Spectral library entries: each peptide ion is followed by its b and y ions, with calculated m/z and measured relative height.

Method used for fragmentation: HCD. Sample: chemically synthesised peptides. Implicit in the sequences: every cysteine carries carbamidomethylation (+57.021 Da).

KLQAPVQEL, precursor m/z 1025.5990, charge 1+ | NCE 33
[
  132.102:9 y1
  242.186:6 b2
  370.245:17 b3
  389.203:26 y3
  441.282:87 b4
  488.271:3 y4
  538.335:7 b5
  585.324:100 y5
  637.403:36 b6
  656.361:45 y6
  765.462:21 b7
  784.420:6 y7
  894.504:23 b8
  897.504:3 y8
]

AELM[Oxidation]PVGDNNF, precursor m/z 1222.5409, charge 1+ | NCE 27
[
  201.087:2 b2
  314.171:10 b3
  461.206:24 b4
  558.259:3 b5
  566.221:4 y5
  657.328:15 b6
  665.289:2 y6
  714.349:4 b7
  762.342:100 y7
  829.376:3 b8
  909.377:6 y8
  943.419:2 b9
  1022.461:2 y9
  1057.462:3 b10
]

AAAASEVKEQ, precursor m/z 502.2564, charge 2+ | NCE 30
[
  143.081:90 b2
  147.076:14 y1
  214.119:100 b3
  276.119:5 y2
  285.156:20 b4
  360.182:10 y6^2
  372.188:4 b5
  395.701:5 y7^2
  404.214:47 y3
  431.219:3 y8^2
  501.230:3 b6
  503.282:49 y4
  600.299:2 b7
  632.325:27 y5
  719.357:97 y6
  790.394:47 y7
  857.436:4 b9
  861.431:35 y8
  932.468:3 y9
]

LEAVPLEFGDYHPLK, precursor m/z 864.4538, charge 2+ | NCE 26
[
  147.113:1 y1
  243.134:31 b2
  314.171:96 b3
  357.250:12 y3
  413.239:23 b4
  494.309:3 y4
  510.292:1 b5
  623.376:1 b6
  657.372:7 y5
  658.338:55 y11^2
  707.872:7 y12^2
  743.390:3 y13^2
  752.419:1 b7
  772.399:1 y6
  829.420:7 y7
  976.489:11 y8
  1105.531:8 y9
  1218.615:4 y10
  1315.668:100 y11
  1371.658:3 b12
  1414.737:1 y12
  1485.774:2 y13
]

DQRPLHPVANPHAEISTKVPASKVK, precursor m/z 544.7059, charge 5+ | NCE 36
[
  147.113:18 y1
  231.158:2 y4^2
  244.093:3 b2
  246.181:8 y2
  315.203:100 y6^2
  364.737:4 y7^2
  374.198:28 b6^2
  374.276:4 y3
  400.194:8 b3
  422.725:4 b7^2
  454.906:10 b12^3
  461.308:16 y4
  472.259:9 b8^2
  478.585:12 b13^3
  507.778:10 b9^2
  521.599:48 b14^3
  522.824:1 y10^2
  532.345:21 y5
  559.294:16 b15^3
  564.799:24 b10^2
  588.304:7 b16^3
  610.331:25 b5
  613.325:7 b11^2
  621.987:2 b17^3
  629.398:79 y6
  658.377:3 y19^3
  664.685:2 b18^3
  679.406:2 y13^2
  681.855:6 b12^2
  697.708:2 b19^3
  717.373:5 b13^2
  728.466:5 y7
  747.390:29 b6
  781.895:12 b14^2
  796.462:2 y15^2
  825.447:1 b23^3
  838.437:6 b15^2
  881.953:3 b16^2
  889.002:1 y17^2
  932.477:2 b17^2
  996.524:1 b18^2
  1014.548:1 b9
  1128.591:2 b10
]

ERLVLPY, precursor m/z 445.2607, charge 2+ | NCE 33
[
  182.081:6 y1
  279.134:89 y2
  286.151:6 b2
  354.724:1 b6^2
  392.218:3 y3
  399.235:8 b3
  498.303:42 b4
  611.388:100 b5
]

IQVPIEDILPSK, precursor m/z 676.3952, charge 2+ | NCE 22
[
  242.150:66 b2
  331.198:10 y3
  341.218:54 b3
  444.282:2 y4
  506.290:8 y9^2
  555.824:15 y10^2
  619.853:3 y11^2
  672.393:1 y6
  801.435:1 y7
  908.509:2 b8
  914.519:1 y8
  1011.572:100 y9
  1021.593:5 b9
  1110.641:30 y10
]

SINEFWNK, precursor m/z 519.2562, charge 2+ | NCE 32
[
  147.113:24 y1
  201.123:39 b2
  261.156:37 y2
  315.166:8 b3
  444.209:4 b4
  447.235:38 y3
  594.303:34 y4
  723.346:18 y5
  837.389:100 y6
]

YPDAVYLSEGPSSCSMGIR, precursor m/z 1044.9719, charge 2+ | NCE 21
[
  546.256:75 b5
  709.319:50 b6
  822.403:50 b7
  994.444:50 y9
  1038.478:50 b9
  1051.466:100 y10
  1180.509:25 y11
  1267.541:100 y12
  1380.625:50 y13
  1543.688:75 y14
]

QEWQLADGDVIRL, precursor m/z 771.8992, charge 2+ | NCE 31
[
  132.102:11 y1
  258.108:41 b2
  288.203:16 y2
  401.287:9 y3
  444.188:34 b3
  500.355:22 y4
  572.246:9 b4
  643.349:4 y11^2
  672.404:51 y6
  685.330:4 b5
  756.367:6 b6
  787.431:45 y7
  858.468:100 y8
  971.552:62 y9
  1099.611:22 y10
  1285.690:26 y11
  1414.733:1 y12
]

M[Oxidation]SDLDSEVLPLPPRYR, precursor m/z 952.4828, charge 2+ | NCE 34
[
  175.119:22 y1
  235.075:9 b2
  350.102:11 b3
  506.309:8 y8^2
  555.843:8 y9^2
  578.213:5 b5
  620.364:7 y10^2
  663.880:100 y11^2
  688.389:23 y5
  777.936:65 y13^2
  835.449:9 y14^2
  878.965:14 y15^2
  898.526:38 y7
  1011.610:9 y8
]